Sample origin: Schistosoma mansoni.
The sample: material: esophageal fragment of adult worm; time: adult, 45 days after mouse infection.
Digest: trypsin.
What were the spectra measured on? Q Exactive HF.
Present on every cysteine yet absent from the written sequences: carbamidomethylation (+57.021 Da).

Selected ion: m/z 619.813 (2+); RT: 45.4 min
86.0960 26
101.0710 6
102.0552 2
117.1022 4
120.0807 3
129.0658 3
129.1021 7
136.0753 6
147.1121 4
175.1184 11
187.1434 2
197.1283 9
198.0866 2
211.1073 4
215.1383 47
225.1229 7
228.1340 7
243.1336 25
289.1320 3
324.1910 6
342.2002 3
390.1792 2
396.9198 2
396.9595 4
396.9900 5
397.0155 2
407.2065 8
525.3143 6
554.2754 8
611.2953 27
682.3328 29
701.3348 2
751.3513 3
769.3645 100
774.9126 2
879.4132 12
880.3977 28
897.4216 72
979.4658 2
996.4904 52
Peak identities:
- immonium L/I, 86.10
- immonium Q, 101.07
- a1, 102.06
- immonium F, 120.08
- int. AG, 129.07
- y1, 175.12
- a2, 215.14
- b2-H2O, 225.12
- int. VQ, 228.13
- b2, 243.13
- y2-NH3, 289.13
- b3-H2O, 324.19
- b3, 342.20
- y3-NH3, 390.18
- y3, 407.21
- y4, 554.28
- y5, 611.30
- y6, 682.33
- y7-H2O, 751.35
- y7, 769.36
- y8-H2O, 879.41
- y8-NH3, 880.40
- y8, 897.42
- y9-NH3, 979.47
- y9, 996.49
Plausible peptides:
1) EIVQSAGFTMR	99%
PTMs: none
Molecular formula: C53H87N15O17S
Monoisotopic mass: 1237.6125 Da
Backbone bonds with an ion: 8 of 10
Protein: Putative translation initiation inhibitor (G4VND5)
Measured neutral mass: 1237.611 Da
Order not fixed by the main ion series: E1-I2, T9-M10